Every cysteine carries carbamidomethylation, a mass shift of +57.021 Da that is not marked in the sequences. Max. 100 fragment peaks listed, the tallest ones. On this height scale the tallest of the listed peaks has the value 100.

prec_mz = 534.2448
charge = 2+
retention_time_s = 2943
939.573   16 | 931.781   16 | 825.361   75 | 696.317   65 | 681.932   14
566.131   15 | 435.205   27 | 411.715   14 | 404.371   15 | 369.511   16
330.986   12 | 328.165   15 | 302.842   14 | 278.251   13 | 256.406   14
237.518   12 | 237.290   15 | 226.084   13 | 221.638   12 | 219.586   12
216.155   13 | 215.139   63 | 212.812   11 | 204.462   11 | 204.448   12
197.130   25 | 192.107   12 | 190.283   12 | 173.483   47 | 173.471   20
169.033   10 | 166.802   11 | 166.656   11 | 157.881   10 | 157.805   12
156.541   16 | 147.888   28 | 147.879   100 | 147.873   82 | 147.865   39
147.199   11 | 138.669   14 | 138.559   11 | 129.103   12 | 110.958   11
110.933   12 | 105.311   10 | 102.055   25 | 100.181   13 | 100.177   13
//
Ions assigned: y3 = 435.205, y5 = 696.317, y6 = 825.361, a1 = 102.055, a2 = 215.139
Candidate peptides:
1. ELENFMER (confidence 90%)
Modifications: none
Chemical formula: C45H70N12O16S
Theoretical neutral mass: 1066.4753 Da
Precursor error: -0.3 ppm
Intensity explained: 24%
Protein: Sigma-54 dependent transcriptional regulator (DVU_2894, Q727G1)
Residues: 227-234
Precursor neutral mass: 1066.475 Da
Order not fixed by the main ion series: E1-L2, N4-F5, M6-R8

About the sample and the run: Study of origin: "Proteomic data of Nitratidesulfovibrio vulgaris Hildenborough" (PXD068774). Organism(s): Nitratidesulfovibrio vulgaris str. Hildenborough. The sample: strain: Hildenborough DSM 644; material: whole cell pellet; treatment: no sulfamethoxazole; dose: 0 µM; medium: hydrogen, acetate, sulfate; time: day 31, late stationary phase; extract: tryptic digest of crude extract. Proteins were proteolysed with trypsin. Instrument = Orbitrap Fusion; fragmentation = HCD.